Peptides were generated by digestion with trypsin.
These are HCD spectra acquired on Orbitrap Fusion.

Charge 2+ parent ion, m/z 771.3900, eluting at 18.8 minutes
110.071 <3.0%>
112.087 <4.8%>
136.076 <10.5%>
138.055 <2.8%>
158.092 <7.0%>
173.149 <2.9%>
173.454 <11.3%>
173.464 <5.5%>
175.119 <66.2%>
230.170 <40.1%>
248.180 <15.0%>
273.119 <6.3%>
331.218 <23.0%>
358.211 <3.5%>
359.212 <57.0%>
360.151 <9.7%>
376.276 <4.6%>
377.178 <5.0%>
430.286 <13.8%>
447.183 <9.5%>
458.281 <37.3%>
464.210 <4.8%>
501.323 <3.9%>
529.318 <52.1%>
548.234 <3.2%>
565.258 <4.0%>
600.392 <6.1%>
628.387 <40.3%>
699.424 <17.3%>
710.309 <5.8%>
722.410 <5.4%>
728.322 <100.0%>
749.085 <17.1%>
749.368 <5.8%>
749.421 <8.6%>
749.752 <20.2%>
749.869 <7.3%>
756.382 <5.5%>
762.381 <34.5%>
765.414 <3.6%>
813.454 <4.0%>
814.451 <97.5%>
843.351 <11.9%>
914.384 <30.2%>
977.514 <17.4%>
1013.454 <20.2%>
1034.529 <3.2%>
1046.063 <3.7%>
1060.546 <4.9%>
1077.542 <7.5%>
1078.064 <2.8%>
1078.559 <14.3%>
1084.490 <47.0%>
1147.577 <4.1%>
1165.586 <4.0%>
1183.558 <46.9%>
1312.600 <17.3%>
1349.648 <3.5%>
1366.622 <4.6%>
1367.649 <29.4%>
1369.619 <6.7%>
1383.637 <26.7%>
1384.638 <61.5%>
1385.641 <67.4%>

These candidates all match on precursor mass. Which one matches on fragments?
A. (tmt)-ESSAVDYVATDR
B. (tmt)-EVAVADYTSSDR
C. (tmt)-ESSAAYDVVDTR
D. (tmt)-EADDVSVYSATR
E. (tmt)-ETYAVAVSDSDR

B - (tmt)-EVAVADYTSSDR. b and y ions that find a matching peak: 4 for A, 20 for B, 4 for C, 4 for D and 6 for E.

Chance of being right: 99%
Assignments: {"112.087": "immonium R-17", "136.076": "immonium Y", "158.092": "y1-17", "175.119": "y1", "230.170": "whole tag", "273.119": "y2-17", "331.218": "a1", "359.212": "b1", "360.151": "y3-17", "377.178": "y3", "430.286": "a2", "447.183": "y4-17", "458.281": "b2", "464.210": "y4", "501.323": "a3", "529.318": "b3", "548.234": "y5-17", "565.258": "y5", "600.392": "a4", "628.387": "b4", "699.424": "b5", "710.309": "y6-18", "728.322": "y6", "762.381": "precursor-18(2+)", "814.451": "b6", "843.351": "y7", "914.384": "y8", "977.514": "b7", "1013.454": "y9", "1060.546": "b8-18", "1078.559": "b8", "1084.490": "y10", "1147.577": "b9-18", "1165.586": "b9", "1183.558": "y11", "1349.648": "b11-18", "1367.649": "b11"}